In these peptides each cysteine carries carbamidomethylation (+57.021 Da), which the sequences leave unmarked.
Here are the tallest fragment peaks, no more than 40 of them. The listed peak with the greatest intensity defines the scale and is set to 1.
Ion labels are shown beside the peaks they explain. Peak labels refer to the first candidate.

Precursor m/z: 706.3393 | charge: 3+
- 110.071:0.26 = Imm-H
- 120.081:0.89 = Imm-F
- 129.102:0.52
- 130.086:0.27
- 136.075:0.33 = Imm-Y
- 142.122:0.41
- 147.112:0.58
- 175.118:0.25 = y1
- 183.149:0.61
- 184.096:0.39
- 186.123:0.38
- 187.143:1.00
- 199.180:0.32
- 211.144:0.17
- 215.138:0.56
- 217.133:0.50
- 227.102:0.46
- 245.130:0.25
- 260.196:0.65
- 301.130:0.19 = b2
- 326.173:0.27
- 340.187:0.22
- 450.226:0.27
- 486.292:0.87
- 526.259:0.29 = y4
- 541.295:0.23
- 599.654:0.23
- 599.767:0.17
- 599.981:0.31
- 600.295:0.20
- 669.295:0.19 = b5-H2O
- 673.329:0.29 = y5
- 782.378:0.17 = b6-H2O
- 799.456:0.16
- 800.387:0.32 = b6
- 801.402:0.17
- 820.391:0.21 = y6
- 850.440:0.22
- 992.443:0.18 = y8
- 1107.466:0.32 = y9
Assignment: YHGK(succ)TIPIDGDFFSYTR
Conf.: firm, 99%
Alternative assignments: none
Precursor error: +2.8 ppm
Bond coverage: 8 of 16
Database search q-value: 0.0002
Neutral mass: 2115.996 Da
Order taken from the database: Y1-H2, G3-I6, P7-I8, G10-D11, S14-T16

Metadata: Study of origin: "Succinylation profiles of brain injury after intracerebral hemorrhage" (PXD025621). The origin of the sample is Mus musculus. The study asks how lysine succinylation of brain proteins changes after intracerebral hemorrhage in mice. Hemorrhage was induced by collagenase injection into the left striatum, with saline-injected sham controls. Brain tissue was taken 3 days later for label-free quantitative succinylproteomics, with three biological replicates per group. Experimental condition: strain: C57BL/6; material: brain tissue; treatment: sham (saline injection); time: 3 days after surgery; extract: succinyllysine-enriched peptides. Proteolysis: trypsin. The mass spectrometer used was Q Exactive HF, with HCD as the fragmentation method.